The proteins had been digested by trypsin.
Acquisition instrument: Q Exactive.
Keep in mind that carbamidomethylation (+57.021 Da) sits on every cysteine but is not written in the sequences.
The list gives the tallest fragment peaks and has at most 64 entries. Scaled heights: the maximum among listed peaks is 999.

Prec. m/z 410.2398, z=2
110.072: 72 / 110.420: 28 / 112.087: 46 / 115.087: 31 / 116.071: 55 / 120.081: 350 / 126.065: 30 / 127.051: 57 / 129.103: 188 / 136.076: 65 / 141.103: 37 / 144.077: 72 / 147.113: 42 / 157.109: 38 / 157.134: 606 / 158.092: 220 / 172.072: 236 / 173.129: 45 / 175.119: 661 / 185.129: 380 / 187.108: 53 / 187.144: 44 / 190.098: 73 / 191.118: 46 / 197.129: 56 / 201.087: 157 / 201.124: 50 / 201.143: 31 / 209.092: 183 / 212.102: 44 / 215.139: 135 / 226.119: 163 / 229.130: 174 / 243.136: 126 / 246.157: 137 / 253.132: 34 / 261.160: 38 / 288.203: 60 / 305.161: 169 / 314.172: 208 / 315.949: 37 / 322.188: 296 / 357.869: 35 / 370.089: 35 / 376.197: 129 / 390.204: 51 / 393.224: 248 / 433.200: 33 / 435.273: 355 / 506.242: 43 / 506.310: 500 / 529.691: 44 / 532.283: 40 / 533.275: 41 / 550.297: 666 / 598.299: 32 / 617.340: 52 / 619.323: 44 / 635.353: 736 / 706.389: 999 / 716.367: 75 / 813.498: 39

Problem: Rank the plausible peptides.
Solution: IAELFAR
Probability: 99%

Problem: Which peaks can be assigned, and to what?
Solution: y6 706.389, y5 635.353, y1 175.119, a2 157.134, y4 506.310, b2 185.129, immonium F 120.081, y3 393.224, y1-NH3 158.092, b3 314.172, y2-NH3 229.130, int. AE 201.087, y2 246.157, int. EL-CO 215.139, y3-NH3 376.197, int. EL 243.136, y5-H2O 617.340, int. ELF 390.204, immonium R-NH3 112.087, y1-H2O 157.109, int. LF 261.160

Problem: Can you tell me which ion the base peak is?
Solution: That's y6 at m/z 706.389, in other words the last 6 residues (AELFAR), charge 1+.